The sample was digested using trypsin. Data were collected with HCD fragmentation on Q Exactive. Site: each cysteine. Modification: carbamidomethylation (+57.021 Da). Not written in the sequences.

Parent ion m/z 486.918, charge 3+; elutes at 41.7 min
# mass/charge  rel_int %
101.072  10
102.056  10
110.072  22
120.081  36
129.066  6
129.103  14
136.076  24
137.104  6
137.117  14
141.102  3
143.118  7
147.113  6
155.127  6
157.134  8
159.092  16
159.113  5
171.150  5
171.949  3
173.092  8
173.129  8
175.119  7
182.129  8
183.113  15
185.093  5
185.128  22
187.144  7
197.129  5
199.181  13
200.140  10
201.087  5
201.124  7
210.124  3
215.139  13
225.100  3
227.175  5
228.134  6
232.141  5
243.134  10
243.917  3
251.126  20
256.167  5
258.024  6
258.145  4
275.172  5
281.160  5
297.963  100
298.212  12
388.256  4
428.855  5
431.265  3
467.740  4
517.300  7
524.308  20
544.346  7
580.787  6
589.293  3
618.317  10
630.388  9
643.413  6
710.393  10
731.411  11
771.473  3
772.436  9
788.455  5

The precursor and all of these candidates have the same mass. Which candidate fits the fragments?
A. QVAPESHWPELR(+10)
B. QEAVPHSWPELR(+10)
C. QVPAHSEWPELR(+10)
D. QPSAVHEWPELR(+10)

The answer is A, QVAPESHWPELR(+10). The matched b and y ions number 7 for A, 5 for B, 5 for C and 4 for D.

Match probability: 0.99
Fragment assignments:
- 185.128: y1
- 298.212: y2
- 524.308: y4
- 710.393: y5
- 467.740: y7++
- 580.787: y9++
- 228.134: b2
- 210.124: b2-H2O
- 281.160: b3-H2O
- 101.072: a1
- 200.140: a2
- 102.056: immonium E
- 110.072: immonium H
- 159.092: immonium W